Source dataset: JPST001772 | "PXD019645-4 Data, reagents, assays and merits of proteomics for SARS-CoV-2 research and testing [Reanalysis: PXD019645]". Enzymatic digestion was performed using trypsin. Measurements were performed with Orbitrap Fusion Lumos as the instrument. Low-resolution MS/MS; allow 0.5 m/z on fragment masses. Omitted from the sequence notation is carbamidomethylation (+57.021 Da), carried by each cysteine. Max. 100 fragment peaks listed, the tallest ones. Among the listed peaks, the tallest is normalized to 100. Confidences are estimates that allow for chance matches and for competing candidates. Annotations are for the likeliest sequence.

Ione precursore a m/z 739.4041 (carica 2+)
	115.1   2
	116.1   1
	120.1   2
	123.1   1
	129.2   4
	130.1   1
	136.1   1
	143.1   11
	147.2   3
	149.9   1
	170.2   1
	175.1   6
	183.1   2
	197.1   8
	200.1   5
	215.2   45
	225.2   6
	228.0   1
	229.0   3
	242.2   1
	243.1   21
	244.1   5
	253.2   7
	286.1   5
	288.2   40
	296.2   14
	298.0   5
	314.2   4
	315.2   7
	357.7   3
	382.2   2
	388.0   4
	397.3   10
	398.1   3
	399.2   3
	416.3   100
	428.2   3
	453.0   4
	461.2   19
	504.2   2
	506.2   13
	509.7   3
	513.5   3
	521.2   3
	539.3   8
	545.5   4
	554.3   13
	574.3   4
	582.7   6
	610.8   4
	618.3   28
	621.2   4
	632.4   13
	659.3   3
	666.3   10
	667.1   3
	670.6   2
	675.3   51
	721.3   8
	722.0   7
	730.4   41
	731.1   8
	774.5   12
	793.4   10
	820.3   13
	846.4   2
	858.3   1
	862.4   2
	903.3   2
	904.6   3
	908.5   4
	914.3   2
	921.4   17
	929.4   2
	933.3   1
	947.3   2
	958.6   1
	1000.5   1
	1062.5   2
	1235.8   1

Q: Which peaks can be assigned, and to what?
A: y1 +K at 147.2 | y4 +FLP at 504.2 | y8 at 820.3 | y11^2 +SSL at 554.3 | b2 +NK at 243.1 | b13^2 at 666.3 | y1-H2O at 129.2 | y5-NH3 at 574.3 | b2-H2O at 225.2 | a2 at 215.2 | y12^2 or b12^2 at 618.3 | prec-H2O^2 at 730.4 | imm F at 120.1

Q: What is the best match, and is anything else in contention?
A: {"NKQSSLASASFLPK": "95%"}